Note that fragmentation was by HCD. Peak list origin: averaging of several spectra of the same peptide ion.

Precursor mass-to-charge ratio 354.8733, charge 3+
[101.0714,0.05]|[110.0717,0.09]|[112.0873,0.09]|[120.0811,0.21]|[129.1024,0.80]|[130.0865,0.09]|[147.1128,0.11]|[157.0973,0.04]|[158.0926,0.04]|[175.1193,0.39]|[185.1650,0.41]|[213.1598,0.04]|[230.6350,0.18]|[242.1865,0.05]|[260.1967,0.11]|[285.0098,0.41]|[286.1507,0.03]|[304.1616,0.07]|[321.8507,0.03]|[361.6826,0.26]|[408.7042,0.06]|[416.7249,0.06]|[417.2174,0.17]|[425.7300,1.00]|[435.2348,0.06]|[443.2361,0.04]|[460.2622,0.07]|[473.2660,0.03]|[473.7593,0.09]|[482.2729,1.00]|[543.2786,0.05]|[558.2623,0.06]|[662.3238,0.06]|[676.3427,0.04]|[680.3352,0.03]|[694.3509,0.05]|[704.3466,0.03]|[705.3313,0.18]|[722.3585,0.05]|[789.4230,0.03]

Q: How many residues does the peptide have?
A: Residues: 8.

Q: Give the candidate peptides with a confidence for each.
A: VLKFDRER (0.99)

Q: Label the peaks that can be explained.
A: 175.1193 [y1]; 304.1616 [y2]; 460.2622 [y3]; 230.6350 [y3^2]; 722.3585 [y5]; 361.6826 [y5^2]; 425.7300 [y6^2]; 482.2729 [y7^2]; 321.8507 [y7^3]; 213.1598 [b2]; 158.0926 [y1-NH3]; 286.1507 [y2-H2O]; 443.2361 [y3-NH3]; 558.2623 [y4-NH3]; 704.3466 [y5-H2O]; 705.3313 [y5-NH3]; 416.7249 [y6-H2O^2]; 417.2174 [y6-NH3^2]; 473.2660 [y7-H2O^2]; 473.7593 [y7-NH3^2]; 185.1650 [a2]; 242.1865 [int LK]; 112.0873 [imm. R-NH3]; 120.0811 [imm. F]